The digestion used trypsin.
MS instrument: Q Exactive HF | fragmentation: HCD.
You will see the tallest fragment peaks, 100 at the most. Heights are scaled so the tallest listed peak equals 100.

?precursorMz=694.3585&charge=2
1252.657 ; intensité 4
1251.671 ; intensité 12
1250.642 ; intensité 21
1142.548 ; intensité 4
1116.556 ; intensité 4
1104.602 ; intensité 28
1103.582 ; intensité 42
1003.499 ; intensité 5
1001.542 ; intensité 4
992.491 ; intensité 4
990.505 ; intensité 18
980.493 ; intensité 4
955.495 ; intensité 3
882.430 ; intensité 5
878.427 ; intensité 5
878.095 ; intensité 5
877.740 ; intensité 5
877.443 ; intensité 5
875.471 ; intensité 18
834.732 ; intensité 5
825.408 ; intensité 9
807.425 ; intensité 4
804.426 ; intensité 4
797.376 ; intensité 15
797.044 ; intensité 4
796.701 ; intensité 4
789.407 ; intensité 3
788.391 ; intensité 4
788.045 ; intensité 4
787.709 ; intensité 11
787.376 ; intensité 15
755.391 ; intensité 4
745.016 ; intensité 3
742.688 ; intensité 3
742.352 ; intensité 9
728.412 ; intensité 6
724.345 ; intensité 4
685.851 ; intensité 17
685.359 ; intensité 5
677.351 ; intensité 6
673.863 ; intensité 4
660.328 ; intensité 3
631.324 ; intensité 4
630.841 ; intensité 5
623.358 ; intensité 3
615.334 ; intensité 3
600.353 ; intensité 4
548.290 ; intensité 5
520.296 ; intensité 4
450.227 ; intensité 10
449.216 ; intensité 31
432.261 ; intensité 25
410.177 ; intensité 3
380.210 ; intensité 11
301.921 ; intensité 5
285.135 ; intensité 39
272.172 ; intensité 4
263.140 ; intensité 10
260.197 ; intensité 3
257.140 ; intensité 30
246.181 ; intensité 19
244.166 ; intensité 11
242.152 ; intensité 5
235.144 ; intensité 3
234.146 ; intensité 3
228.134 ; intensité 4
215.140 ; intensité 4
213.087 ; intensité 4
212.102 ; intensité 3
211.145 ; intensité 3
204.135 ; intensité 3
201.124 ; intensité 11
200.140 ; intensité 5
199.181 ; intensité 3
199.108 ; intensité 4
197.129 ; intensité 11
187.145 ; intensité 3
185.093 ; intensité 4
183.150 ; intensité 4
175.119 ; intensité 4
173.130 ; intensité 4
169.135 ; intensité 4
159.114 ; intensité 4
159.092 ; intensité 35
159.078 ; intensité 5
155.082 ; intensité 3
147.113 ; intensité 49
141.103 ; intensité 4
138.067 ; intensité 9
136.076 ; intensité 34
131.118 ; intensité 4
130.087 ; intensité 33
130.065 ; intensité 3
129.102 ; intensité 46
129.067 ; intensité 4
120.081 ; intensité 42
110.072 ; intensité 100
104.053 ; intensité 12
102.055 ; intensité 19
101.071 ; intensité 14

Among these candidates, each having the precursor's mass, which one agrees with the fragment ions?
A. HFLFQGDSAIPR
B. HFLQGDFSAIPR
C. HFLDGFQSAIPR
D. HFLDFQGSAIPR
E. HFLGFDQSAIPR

D, sequence HFLDFQGSAIPR.

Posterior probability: 0.99
Marked peaks:
y(1)	175.12
y(2)	272.17
y(6)	600.35
y(7)	728.41
y(8)	875.47
y(9)	990.51
y(10)	1103.58
y(11)	1250.64
b(2)	285.14
b(10)	1116.56
b(3)-H2O	380.21
a(2)	257.14
prec-H2O^2	685.36
prec-NH3^2	685.85
imm Q	101.07
imm H	110.07
imm F	120.08